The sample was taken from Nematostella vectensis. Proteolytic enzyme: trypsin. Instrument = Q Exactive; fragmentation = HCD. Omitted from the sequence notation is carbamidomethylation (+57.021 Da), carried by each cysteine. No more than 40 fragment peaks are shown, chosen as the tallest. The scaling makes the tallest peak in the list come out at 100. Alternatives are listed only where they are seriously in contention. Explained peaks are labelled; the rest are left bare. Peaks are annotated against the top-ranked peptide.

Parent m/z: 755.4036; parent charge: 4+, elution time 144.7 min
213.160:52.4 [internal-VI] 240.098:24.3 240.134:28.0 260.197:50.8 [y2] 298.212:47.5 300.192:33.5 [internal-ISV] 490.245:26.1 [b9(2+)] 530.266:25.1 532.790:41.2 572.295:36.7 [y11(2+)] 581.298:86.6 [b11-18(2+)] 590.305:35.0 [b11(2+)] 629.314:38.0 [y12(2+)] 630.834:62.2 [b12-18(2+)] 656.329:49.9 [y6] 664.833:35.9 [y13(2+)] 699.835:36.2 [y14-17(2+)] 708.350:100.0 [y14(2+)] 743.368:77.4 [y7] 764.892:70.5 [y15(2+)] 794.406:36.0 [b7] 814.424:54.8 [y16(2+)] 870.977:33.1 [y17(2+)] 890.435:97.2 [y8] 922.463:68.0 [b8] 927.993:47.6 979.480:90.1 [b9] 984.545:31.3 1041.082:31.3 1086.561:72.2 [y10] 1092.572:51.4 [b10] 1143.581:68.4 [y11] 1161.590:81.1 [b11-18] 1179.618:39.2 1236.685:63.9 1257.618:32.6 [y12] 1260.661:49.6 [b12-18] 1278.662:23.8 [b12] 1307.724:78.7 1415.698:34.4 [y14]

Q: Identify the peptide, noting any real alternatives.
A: SDLLHDLQGISVIVLSANGPVFSSGHDLK
Reliability: 0.99

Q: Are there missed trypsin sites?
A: Missed cleavages: none.